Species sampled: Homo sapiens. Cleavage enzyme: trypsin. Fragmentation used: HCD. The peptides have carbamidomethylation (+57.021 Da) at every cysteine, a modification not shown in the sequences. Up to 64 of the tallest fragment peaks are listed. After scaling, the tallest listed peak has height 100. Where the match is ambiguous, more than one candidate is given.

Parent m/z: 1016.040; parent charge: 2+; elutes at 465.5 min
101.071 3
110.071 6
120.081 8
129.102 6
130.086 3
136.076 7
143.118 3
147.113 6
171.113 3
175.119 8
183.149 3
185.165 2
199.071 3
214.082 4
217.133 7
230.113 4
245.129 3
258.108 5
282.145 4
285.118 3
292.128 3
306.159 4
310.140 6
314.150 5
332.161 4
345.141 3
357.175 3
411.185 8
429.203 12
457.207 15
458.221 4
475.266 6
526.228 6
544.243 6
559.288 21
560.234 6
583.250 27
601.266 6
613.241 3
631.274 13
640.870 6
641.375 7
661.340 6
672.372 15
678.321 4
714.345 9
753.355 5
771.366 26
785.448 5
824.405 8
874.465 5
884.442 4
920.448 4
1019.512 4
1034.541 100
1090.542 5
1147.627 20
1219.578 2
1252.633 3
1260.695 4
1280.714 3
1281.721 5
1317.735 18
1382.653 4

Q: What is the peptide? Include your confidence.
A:
#1 [Gln->pyro-Glu]-QTPFSGLGLIPIYWSNVR: very strong, 99%

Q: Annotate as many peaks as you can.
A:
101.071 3 immonium Q
110.071 6 ?
120.081 8 immonium F
129.102 6 ?
130.086 3 ?
136.076 7 immonium Y
143.118 3 internal GL-CO
147.113 6 ?
171.113 3 internal GL
175.119 8 y1
183.149 3 ?
185.165 2 ?
199.071 3 ?
214.082 4 ?
217.133 7 internal PF-CO
230.113 4 ?
245.129 3 internal PF
258.108 5 ?
282.145 4 a3
285.118 3 ?
292.128 3 b3-H2O
306.159 4 ?
310.140 6 b3
314.150 5 internal PFS-H2O
332.161 4 internal PFS
345.141 3 ?
357.175 3 ?
411.185 8 ?
429.203 12 ?
457.207 15 b4
458.221 4 ?
475.266 6 y4
526.228 6 b5-H2O
544.243 6 b5
559.288 21 internal PFSGLG
560.234 6 ?
583.250 27 b6-H2O
601.266 6 b6
613.241 3 ?
631.274 13 ?
640.870 6 ?
641.375 7 ?
661.340 6 y5
672.372 15 ?
678.321 4 ?
714.345 9 b7
753.355 5 b8-H2O
771.366 26 b8
785.448 5 ?
824.405 8 y6
874.465 5 ?
884.442 4 b9
920.448 4 ?
1019.512 4 ?
1034.541 100 y8
1090.542 5 ?
1147.627 20 y9
1219.578 2 ?
1252.633 3 ?
1260.695 4 y10
1280.714 3 ?
1281.721 5 ?
1317.735 18 y11
1382.653 4 ?